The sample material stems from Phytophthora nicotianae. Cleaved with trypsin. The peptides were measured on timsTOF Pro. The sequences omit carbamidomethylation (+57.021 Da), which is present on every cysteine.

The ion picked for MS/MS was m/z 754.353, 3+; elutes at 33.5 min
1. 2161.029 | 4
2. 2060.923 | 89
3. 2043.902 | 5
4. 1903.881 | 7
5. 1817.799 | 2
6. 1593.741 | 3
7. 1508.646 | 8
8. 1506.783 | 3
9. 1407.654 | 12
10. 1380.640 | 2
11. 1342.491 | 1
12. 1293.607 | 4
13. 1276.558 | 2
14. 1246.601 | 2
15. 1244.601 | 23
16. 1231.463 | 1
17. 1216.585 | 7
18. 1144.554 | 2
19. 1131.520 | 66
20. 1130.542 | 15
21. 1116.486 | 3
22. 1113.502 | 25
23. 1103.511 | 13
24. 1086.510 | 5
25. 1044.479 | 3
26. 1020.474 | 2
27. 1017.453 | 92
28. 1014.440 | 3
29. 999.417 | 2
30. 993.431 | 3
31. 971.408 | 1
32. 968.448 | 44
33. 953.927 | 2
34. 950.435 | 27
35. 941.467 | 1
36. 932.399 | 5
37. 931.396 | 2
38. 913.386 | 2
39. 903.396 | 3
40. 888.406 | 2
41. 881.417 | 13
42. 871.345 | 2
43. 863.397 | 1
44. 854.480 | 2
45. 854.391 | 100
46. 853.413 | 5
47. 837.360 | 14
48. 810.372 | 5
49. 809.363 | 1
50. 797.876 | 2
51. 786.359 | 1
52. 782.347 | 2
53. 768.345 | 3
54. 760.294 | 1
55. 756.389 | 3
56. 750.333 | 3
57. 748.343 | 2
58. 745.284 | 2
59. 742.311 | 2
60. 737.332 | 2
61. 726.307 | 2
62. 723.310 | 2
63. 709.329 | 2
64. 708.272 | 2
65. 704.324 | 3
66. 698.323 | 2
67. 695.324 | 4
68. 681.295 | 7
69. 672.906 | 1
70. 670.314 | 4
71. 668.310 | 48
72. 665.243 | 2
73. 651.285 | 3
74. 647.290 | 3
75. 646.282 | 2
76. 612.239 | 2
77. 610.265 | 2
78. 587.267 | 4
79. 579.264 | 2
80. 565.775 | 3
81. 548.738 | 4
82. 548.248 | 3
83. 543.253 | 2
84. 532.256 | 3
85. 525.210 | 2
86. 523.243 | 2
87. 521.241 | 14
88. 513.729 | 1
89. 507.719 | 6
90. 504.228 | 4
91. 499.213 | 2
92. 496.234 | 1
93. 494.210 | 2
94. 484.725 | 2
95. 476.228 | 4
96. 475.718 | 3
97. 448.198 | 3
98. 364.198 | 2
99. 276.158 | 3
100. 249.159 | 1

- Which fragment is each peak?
  y2 276.158
int WFN 448.198
b10-H2O++ 475.718
b10++ 484.725
y4 521.241
y8++ 565.775
y5-NH3 651.285
y5 668.310
b13-H2O++ 695.324
b13++ 704.324
parent-H2O+++ 748.343
b8 810.372
y6-NH3 837.360
y6 854.391
b9-H2O 863.397
b9 881.417
b10-H2O 950.435
b10 968.448
b17++ 993.431
y7 1017.453
a11 1103.511
b11-H2O 1113.502
y8 1130.542
b11 1131.520
b12 1244.601
y9-NH3 1276.558
y9 1293.607
y10 1380.640
b13 1407.654
b14 1593.741
y14 1817.799
y17-NH3 2043.902
y17 2060.923

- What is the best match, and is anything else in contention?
  TVGVSHNDASYLYWFNMEK
P(correct): 99%

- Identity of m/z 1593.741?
  m/z 1593.741 is b14: the first 14 residues (TVGVSHNDASYLYW), charge 1+.